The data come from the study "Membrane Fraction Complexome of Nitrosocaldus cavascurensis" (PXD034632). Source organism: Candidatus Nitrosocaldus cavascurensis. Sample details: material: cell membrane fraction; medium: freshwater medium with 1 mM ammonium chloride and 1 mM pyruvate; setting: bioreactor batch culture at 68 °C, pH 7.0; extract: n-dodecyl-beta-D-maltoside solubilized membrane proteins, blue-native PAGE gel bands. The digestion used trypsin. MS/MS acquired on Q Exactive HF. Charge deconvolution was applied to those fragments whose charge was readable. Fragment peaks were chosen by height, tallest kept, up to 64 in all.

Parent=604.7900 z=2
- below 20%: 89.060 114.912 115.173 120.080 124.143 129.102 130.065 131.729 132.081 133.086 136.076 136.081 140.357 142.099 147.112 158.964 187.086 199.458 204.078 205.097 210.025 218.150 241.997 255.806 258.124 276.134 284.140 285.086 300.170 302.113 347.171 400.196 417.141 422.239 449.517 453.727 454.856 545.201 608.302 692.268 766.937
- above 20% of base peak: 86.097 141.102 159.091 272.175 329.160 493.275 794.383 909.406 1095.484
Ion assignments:
mz,ion
147.112,y(1) +K
218.150,y(2) +A
422.239,y(4) +GF
493.275,y(5) +A
608.302,y(6) +D
794.383,y(7) +W
909.406,y(8) +D
1095.484,y(9) +W
300.170,b(2) +IW
129.102,y(1)-H2O
272.175,a(2)
205.097,int(GF)
276.134,int(AGF)
302.113,int(WD)
347.171,int(AGFA)
417.141,int(DWD)
86.097,immonium L/I
120.080,immonium F
159.091,immonium W
Interpretation: IWDWDAGFAK - 99%
Modifications: none
Elemental formula: C59H77N13O15
Precursor error: -0.6 ppm
Share of listed intensity explained: 59%
Bonds covered: 8 of 9
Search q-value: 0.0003
Protein: Uncharacterized protein (NCAV_0122, A0A2K5ANV6)
Location: 375-384
Taxon: Candidatus Nitrosocaldus